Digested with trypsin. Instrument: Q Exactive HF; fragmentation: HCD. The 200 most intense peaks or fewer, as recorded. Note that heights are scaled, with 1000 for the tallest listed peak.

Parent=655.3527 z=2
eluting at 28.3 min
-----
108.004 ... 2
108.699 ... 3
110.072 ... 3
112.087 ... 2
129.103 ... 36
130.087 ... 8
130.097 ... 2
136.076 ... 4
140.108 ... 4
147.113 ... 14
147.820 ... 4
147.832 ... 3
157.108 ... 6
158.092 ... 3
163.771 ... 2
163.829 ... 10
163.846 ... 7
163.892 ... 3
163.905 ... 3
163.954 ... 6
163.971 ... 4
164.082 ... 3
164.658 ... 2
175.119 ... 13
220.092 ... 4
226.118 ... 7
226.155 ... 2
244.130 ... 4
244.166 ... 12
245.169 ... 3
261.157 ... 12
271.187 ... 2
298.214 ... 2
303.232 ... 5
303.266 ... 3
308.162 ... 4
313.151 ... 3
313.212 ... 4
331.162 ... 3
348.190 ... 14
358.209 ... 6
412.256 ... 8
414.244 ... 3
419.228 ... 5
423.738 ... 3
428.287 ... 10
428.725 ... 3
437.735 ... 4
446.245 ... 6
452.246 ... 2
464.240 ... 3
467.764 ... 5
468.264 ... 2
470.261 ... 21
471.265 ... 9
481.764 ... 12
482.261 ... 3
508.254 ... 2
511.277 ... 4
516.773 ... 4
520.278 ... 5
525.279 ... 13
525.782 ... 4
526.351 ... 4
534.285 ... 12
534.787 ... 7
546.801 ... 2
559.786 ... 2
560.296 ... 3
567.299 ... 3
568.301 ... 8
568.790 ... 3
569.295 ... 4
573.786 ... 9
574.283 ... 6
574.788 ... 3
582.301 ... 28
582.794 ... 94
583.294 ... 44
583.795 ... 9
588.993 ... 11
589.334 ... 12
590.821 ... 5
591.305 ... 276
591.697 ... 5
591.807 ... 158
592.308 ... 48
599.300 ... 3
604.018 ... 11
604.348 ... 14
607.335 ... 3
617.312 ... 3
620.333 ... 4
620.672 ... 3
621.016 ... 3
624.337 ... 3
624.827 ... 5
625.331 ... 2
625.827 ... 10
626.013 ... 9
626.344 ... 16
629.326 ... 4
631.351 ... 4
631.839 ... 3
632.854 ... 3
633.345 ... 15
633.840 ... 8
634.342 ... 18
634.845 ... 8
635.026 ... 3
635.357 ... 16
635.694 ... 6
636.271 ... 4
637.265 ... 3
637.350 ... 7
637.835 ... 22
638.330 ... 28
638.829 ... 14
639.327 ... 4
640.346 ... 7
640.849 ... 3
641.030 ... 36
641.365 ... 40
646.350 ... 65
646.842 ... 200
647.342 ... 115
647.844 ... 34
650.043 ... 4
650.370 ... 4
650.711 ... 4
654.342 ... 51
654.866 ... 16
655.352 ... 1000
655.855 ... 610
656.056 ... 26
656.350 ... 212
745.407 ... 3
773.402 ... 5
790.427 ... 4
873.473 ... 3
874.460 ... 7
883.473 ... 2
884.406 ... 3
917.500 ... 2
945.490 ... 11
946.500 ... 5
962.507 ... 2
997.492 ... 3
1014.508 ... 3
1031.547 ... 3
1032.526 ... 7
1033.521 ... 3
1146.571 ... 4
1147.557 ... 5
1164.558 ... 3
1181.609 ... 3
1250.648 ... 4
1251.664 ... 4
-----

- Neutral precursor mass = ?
  1308.691 Da, from (m/z − 1.00728) × 2.

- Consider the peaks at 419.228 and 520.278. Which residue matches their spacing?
  The gap comes to 101.050. The residue that fits is threonine (T), residue mass 101.048.

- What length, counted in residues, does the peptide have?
  It has 11 residues.

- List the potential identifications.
  RRLSYNTASNK
ID confidence: high, 99%

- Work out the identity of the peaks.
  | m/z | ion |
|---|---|
| 112.087 | immonium R-NH3 |
| 129.103 | y1-H2O |
| 130.087 | y1-NH3 |
| 136.076 | immonium Y |
| 147.113 | y1 |
| 244.130 | y2-NH3 |
| 261.157 | y2 |
| 313.212 | b2 |
| 331.162 | y3-NH3 |
| 348.190 | y3 |
| 419.228 | y4 |
| 437.735 | b7-NH3++ |
| 446.245 | b7++ |
| 481.764 | b8++ |
| 482.261 | b8++ M+1 |
| 516.773 | b9-NH3++ |
| 520.278 | y5 |
| 525.279 | b9++ |
| 525.782 | b9++ M+1 |
| 568.301 | y10-H2O++ |
| 568.790 | y10-NH3++ |
| 573.786 | b10-NH3++ |
| 574.283 | b10-NH3++ M+1 |
| 574.788 | b10-NH3++ M+2 |
| 582.301 | b10++ |
| 646.350 | prec-H2O++ |
| 646.842 | prec-NH3++ |
| 647.342 | prec-NH3++ M+1 |
| 647.844 | prec-NH3++ M+2 |
| 655.352 | prec++ |
| 655.855 | prec++ M+1 |
| 773.402 | b6-NH3 |
| 790.427 | b6 |
| 873.473 | b7-H2O |
| 874.460 | b7-NH3 |
| 884.406 | y8 |
| 945.490 | b8-NH3 |
| 946.500 | b8-NH3 M+1 |
| 962.507 | b8 |
| 997.492 | y9 |
| 1031.547 | b9-H2O |
| 1032.526 | b9-NH3 |
| 1033.521 | b9-NH3 M+1 |
| 1146.571 | b10-NH3 |